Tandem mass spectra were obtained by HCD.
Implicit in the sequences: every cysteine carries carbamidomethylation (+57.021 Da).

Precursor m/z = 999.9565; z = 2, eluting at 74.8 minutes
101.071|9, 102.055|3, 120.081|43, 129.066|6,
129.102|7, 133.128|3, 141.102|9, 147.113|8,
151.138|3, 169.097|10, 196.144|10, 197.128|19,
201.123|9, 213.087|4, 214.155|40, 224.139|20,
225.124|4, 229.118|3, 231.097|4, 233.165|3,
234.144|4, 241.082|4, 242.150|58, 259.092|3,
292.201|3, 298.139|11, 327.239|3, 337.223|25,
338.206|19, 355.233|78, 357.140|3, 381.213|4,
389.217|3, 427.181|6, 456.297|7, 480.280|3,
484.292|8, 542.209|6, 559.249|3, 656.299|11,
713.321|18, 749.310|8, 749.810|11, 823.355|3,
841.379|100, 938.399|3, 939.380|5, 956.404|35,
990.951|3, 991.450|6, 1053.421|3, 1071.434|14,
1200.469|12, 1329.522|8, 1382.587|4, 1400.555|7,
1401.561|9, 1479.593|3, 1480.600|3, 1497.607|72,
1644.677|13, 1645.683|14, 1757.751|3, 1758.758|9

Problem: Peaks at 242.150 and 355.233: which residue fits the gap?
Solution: It works out to 113.083, which fits leucine or isoleucine (L/I) (residue mass 113.084).

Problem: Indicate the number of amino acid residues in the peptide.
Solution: A total of 19 residues.

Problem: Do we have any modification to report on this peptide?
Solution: Yes, it is modified: deamidation on N10.

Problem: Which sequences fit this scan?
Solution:
1. QLLFPAEEDN(deam)GAGPPRDGD [0.99]

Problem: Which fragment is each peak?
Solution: 559.249 y5+; 656.299 y6+; 713.321 y7+; 841.379 y9+; 956.404 y10+; 1071.434 y11+; 1200.469 y12+; 1329.522 y13+; 1400.555 y14+; 1497.607 y15+; 749.310 y15++; 1644.677 y16+; 1757.751 y17+; 242.150 b2+; 355.233 b3+; 938.399 y10-H2O+; 939.380 y10-NH3+; 1053.421 y11-H2O+; 1479.593 y15-H2O+; 224.139 b2-H2O+; 225.124 b2-NH3+; 337.223 b3-H2O+; 338.206 b3-NH3+; 484.292 b4-H2O+; 101.071 a1+; 214.155 a2+; 327.239 a3+; 990.951 prec-H2O++; 991.450 prec-NH3++; 129.066 internal GA; 141.102 internal PA-CO; 169.097 internal PA; 231.097 internal EE-CO; 241.082 internal EE-H2O; 259.092 internal EE; 298.139 internal PAE; 427.181 internal PAEE; 542.209 internal PAEED; 102.055 E immonium; 120.081 F immonium; 749.810 y15++ isotope; 1401.561 y14+ isotope; 1480.600 y15-H2O+ isotope; 1645.683 y16+ isotope